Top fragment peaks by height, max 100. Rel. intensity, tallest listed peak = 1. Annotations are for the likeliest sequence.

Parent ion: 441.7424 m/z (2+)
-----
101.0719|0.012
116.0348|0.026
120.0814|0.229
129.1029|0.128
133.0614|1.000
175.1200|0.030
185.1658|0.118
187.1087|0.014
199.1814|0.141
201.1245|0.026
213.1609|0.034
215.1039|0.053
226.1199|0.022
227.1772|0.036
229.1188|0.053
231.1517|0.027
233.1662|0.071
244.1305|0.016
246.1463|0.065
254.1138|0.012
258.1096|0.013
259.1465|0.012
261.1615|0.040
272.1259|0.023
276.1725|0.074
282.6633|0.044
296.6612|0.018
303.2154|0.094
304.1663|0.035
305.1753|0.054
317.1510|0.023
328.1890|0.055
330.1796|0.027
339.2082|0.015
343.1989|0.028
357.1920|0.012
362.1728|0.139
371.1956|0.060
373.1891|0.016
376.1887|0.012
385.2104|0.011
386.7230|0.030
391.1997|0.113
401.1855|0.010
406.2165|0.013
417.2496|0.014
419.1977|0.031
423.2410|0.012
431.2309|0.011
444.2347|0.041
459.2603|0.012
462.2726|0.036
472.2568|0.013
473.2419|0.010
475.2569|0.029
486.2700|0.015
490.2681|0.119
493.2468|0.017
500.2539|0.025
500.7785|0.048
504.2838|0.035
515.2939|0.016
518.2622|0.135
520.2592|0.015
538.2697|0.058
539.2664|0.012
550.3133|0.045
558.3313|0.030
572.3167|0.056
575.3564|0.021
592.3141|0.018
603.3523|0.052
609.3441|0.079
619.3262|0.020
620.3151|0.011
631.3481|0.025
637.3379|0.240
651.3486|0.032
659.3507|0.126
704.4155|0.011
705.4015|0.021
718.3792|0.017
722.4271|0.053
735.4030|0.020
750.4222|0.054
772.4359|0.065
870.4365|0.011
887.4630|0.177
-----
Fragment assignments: 116.03 is y1-NH3 | 120.08 is immonium F | 133.06 is y1 | 187.11 is DV-CO internal | 215.10 is DV internal | 229.12 is y2-NH3 | 233.17 is FI-CO internal | 244.13 is KD internal | 246.15 is y2 | 259.15 is b2-NH3 | 261.16 is FI internal | 276.17 is b2 | 343.20 is KDV internal | 362.17 is DVF internal | 373.19 is b3-H2O | 376.19 is y3-NH3 | 391.20 is b3 | 462.27 is a4 | 472.26 is b4-H2O | 473.24 is b4-NH3 | 475.26 is y4-NH3 | 490.27 is b4 | 609.34 is a5 | 619.33 is b5-H2O | 620.32 is b5-NH3 | 637.34 is b5 | 718.38 is y6-NH3 | 722.43 is a6 | 735.40 is y6 | 750.42 is b6
Possible sequences:
* FKDVFIN: 99%
Modifications: none; Theoretical neutral mass: 881.4647 Da; Precursor mass error: +6.3 ppm; Measured neutral mass: 881.470 Da; Stretches of unproven order: none
Probable second peptide in the scan: LIVIDLSGPDKR (3+, m/z 442.60): 175.12 is y1 | 227.18 is b2 | 303.22 is y2 | 515.29 is y4 | 572.32 is y5 | 659.35 is y6 | 772.44 is y7 | 887.46 is y8

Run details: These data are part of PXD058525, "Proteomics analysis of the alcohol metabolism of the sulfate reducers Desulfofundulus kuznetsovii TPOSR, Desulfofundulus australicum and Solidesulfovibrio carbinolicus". Recorded for this sample: material: cells; genotype: wild type; treatment: electron donor: methanol; dose: 20 mM; medium: sulfate basal medium with cobalt and vitamin B12; time: mid-exponential phase. Peptides were generated by digestion with trypsin. Spectra were recorded on Orbitrap Exploris 480 using HCD fragmentation.